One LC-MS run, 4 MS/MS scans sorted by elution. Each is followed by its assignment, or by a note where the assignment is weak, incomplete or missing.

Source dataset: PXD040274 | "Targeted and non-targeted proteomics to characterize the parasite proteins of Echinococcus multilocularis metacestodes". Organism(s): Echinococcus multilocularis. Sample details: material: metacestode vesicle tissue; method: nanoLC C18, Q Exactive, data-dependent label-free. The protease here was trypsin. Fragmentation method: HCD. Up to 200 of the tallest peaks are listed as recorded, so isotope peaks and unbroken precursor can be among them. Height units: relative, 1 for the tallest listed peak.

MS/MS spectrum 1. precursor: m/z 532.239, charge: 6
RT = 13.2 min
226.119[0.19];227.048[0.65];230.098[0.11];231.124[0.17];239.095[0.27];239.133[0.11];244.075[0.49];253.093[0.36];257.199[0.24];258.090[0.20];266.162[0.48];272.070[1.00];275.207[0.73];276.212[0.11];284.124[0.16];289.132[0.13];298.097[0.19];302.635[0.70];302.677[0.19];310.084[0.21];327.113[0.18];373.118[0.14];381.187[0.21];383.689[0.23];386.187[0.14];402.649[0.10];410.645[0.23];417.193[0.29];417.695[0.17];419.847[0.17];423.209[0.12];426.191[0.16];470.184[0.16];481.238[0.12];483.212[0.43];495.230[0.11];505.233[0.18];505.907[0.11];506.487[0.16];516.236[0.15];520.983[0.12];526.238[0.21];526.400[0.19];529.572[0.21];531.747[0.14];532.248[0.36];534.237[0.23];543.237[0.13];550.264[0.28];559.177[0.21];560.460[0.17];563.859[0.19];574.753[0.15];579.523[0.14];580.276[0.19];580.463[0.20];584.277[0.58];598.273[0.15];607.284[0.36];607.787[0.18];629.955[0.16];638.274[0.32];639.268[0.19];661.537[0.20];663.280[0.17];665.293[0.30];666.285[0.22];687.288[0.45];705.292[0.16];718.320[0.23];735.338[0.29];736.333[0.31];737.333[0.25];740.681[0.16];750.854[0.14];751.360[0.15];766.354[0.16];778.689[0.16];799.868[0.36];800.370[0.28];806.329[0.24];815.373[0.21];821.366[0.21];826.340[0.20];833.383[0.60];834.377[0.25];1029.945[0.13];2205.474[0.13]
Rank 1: unassigned

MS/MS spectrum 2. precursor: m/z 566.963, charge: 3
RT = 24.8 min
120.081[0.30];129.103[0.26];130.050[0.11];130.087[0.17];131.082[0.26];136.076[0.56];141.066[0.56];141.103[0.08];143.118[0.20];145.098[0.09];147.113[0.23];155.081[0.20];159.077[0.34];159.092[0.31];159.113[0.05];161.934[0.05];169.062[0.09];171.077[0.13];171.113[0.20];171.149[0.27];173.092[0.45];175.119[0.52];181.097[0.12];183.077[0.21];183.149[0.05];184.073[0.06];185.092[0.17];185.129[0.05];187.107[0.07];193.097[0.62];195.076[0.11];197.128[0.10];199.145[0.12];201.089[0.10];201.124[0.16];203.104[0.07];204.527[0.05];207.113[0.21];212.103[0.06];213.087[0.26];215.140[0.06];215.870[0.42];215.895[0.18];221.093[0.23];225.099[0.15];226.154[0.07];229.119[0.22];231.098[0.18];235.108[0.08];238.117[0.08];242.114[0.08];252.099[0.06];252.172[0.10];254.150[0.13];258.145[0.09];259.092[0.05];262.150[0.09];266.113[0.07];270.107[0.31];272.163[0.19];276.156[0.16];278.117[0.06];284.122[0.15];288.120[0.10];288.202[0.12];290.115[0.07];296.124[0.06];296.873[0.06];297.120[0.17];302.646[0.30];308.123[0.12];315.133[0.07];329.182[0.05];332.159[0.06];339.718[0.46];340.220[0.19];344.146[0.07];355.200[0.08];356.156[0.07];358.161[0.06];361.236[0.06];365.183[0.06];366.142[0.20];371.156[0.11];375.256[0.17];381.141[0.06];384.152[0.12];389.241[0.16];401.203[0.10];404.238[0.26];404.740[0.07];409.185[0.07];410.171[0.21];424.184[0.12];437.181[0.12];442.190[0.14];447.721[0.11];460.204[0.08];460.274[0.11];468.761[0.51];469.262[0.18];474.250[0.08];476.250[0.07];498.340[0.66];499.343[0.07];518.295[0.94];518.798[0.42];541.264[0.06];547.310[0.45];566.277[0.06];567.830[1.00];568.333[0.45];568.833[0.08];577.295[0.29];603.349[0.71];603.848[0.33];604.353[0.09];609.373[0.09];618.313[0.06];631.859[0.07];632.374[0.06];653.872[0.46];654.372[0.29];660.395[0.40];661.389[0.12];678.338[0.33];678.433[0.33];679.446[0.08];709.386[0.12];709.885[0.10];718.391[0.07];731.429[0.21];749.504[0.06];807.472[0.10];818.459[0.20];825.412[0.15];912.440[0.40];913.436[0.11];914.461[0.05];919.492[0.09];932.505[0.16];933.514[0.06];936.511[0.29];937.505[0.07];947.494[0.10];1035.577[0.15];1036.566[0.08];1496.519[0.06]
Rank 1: unassigned

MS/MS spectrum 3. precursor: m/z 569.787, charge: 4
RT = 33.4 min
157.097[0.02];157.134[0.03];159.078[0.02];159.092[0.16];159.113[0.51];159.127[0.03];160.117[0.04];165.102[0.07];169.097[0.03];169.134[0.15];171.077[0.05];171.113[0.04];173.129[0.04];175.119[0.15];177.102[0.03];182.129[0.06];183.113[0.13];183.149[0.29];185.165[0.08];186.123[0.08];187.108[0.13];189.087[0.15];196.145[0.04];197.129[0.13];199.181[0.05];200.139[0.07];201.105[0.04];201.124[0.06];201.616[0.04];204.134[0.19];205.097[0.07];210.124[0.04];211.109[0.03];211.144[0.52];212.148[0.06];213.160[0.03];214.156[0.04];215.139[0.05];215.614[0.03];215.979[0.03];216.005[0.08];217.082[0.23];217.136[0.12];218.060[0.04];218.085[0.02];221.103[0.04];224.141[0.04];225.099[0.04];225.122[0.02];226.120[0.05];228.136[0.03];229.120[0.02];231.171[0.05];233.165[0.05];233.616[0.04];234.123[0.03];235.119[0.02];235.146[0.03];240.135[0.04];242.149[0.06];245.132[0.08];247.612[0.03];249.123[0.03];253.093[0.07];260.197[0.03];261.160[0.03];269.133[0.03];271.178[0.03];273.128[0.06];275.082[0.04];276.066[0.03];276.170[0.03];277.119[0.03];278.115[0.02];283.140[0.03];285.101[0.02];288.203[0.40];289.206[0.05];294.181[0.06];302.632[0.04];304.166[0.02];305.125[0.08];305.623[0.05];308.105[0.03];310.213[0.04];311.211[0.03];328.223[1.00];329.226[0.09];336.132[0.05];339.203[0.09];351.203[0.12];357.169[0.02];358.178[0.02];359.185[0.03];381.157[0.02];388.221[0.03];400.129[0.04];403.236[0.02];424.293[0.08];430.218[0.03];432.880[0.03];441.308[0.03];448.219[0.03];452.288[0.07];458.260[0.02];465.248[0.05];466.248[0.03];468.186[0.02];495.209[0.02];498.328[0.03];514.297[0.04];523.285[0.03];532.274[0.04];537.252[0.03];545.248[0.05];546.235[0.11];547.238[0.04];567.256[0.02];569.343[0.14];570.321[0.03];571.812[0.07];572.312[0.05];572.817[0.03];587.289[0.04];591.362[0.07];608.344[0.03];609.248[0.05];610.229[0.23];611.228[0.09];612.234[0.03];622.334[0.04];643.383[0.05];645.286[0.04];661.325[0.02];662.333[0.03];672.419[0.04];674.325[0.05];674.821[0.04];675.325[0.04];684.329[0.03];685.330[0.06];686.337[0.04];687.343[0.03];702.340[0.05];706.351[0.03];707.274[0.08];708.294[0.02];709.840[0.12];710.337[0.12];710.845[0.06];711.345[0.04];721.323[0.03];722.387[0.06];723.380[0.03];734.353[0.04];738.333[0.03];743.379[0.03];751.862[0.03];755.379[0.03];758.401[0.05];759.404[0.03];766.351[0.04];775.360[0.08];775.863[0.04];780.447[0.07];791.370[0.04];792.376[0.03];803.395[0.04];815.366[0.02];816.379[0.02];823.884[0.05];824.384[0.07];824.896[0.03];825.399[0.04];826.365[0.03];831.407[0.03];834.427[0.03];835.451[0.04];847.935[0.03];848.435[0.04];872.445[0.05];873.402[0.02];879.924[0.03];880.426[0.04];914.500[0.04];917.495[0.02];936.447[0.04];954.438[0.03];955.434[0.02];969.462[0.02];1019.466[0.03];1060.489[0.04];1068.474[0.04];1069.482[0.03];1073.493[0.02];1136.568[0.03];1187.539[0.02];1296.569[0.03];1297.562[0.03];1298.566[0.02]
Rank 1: unidentified

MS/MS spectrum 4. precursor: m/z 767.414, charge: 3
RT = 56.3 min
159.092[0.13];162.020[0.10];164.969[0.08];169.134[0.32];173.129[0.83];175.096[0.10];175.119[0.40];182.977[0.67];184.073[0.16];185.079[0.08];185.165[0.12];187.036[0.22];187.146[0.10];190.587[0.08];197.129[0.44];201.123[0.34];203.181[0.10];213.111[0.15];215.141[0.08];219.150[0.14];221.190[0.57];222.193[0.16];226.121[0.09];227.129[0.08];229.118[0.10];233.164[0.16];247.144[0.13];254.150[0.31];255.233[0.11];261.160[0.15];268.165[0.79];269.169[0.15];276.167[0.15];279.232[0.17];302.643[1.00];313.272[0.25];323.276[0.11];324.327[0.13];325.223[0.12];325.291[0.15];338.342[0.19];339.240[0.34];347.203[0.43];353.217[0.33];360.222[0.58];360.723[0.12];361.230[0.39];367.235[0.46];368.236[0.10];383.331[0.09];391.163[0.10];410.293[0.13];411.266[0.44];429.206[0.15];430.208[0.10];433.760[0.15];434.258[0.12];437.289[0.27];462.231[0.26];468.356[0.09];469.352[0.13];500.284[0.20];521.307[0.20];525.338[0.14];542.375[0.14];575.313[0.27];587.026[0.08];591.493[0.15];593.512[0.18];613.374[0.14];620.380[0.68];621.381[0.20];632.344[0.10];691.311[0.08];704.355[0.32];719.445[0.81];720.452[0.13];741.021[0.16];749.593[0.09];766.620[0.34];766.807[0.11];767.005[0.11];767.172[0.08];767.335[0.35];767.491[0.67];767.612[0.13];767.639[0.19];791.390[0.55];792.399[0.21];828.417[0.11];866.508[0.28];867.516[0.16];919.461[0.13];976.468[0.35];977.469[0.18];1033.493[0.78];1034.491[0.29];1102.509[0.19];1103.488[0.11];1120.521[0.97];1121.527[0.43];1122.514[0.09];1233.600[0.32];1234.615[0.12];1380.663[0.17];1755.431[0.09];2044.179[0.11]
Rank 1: unidentified